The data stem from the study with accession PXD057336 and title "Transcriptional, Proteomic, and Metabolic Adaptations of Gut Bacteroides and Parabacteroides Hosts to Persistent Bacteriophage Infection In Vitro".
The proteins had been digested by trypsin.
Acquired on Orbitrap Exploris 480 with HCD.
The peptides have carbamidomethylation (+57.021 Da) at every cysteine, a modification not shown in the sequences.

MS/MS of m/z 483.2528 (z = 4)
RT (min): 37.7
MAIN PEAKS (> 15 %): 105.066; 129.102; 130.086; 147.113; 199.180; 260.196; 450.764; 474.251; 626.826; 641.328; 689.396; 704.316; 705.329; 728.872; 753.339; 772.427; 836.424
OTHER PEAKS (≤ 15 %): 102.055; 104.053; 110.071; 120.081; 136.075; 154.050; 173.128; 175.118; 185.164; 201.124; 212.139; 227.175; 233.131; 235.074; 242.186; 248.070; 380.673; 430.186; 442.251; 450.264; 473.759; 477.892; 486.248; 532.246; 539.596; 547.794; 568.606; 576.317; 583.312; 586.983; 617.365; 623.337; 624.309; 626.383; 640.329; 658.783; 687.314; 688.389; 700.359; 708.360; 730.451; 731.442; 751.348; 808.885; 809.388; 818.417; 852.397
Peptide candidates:
#1 ILSCGFSAGHGESRPAKR: 90%
Modifications: only the fixed ones
Mass error: +9.4 ppm
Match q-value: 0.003
Precursor neutral mass: 1928.982 Da
Residues the ladder does not order: G9-K17
Ions assigned:
102.055	immonium E
110.071	immonium H
120.081	immonium F
175.118	y1
199.180	a2
227.175	b2
486.248	y14^3
539.596	y15^3
547.794	y10^2
568.606	y16^3
583.312	y11^2
626.826	y12^2
700.359	y13^2
728.872	y14^2
808.885	y15^2
809.388	y15^2 M+1
852.397	y16^2